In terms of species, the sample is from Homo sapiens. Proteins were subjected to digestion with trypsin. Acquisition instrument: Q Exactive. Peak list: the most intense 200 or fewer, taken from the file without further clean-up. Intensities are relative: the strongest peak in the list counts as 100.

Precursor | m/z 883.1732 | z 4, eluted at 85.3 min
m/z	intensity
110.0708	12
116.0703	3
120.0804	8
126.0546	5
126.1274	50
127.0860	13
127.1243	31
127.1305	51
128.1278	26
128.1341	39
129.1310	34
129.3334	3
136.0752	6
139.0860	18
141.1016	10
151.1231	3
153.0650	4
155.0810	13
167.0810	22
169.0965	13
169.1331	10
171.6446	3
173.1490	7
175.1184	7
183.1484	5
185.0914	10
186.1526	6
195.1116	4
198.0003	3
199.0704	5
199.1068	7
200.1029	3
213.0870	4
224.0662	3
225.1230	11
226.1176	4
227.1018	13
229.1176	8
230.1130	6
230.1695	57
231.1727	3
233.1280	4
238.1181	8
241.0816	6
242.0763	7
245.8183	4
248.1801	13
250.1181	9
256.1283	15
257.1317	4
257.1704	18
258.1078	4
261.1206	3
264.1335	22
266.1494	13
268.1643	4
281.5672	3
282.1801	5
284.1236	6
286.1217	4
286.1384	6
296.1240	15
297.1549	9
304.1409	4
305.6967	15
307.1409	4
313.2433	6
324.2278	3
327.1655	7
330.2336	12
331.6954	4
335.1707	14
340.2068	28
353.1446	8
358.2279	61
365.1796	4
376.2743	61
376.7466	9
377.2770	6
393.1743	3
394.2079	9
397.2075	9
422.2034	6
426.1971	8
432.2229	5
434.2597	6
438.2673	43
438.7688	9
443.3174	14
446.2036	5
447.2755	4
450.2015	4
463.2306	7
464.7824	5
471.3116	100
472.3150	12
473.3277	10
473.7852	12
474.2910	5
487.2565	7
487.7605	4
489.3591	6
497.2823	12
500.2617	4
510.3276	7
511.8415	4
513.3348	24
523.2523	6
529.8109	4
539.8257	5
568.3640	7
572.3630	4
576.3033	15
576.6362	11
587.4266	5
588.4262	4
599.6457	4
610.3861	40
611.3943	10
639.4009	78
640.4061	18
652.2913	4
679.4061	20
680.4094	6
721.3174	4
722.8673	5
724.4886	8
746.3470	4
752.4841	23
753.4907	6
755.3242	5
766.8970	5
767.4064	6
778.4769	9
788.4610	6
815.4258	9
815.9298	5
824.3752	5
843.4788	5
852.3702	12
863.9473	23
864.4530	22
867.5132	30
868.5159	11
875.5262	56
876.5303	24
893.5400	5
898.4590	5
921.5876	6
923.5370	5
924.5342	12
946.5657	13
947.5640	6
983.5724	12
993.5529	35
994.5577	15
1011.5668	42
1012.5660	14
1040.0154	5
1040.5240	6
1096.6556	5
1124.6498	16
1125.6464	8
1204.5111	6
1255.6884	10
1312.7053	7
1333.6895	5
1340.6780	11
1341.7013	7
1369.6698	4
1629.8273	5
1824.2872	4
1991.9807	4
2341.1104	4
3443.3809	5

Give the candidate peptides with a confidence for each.
[+229.1629]-QLPALDGSLMGPES[+79.9663]PPAQEEEAPVS[+79.9663]PHK[+229.1629]
Conf.: almost certain, 99%

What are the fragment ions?
471.3116 b2; 639.4009 b4; 358.2279 b1; 376.2743 y1; 230.1695 intact tag; 875.5262 y6-H3PO4; 127.1305 reporter ion; 126.1274 reporter ion; 438.2673 y6-H3PO4++; 1011.5668 b8; 610.3861 y3; 128.1341 reporter ion; 993.5529 b8-H2O; 129.1310 reporter ion; 127.1243 reporter ion; 867.5132 b6; 340.2068 y4-H3PO4++; 128.1278 reporter ion; 876.5303 y6-H3PO4 M+1; 513.3348 y2; 752.4841 b5; 863.9473 y14-H3PO4++; 864.4530 y14-H3PO4++ M+1; 679.4061 y4-H3PO4; 257.1704 y2++; 640.4061 b4 M+1; 1124.6498 b9; 994.5577 b8-H2O M+1; 305.6967 y3++; 1012.5660 b8 M+1; 443.3174 a2; 227.1018 int PE; 127.0860 int GP-CO; 266.1494 int PPA; 946.5657 y7-H3PO4; 155.0810 int GP; 169.0965 int PA; 983.5724 a8; 330.2336 a1; 110.0708 imm. H; 924.5342 b7; 472.3150 b2 M+1; 473.7852 y7-H3PO4++; 868.5159 b6 M+1; 611.3943 y3 M+1; 141.1016 int PA-CO; 1255.6884 b10; 438.7688 y6-H3PO4++ M+1; 397.2075 int PALD; 815.4258 y13-H3PO4++; 778.4769 y5-H3PO4; 297.1549 int PAQ; 394.2079 int PPAQ; 229.1176 int LD; 724.4886 a5; 426.1971 int PAQE; 1125.6464 b9 M+1; 487.2565 y6++; 199.1068 int PE-CO; 1312.7053 b11; 568.3640 b3; 284.1236 int GPE; 523.2523 int PPAQE; 753.4907 b5 M+1; 377.2770 y1 M+1; 947.5640 y7-H3PO4 M+1; 680.4094 y4-H3PO4 M+1; 286.1384 int LDG; 230.1130 int QE-CO; 1096.6556 a9; 766.8970 y12-H3PO4++; 282.1801 int LPA; 1629.8273 y13-H3PO4; 1333.6895 y10-H3PO4; 474.2910 y7-H3PO4++ M+1; 815.9298 y13-H3PO4++ M+1; 487.7605 y6++ M+1; 195.1116 int PP; 268.1643 int APV; 258.1078 int QE; 652.2913 int PPAQEE; 286.1217 int MGP; 200.1029 int AQ; 231.1727 intact tag M+1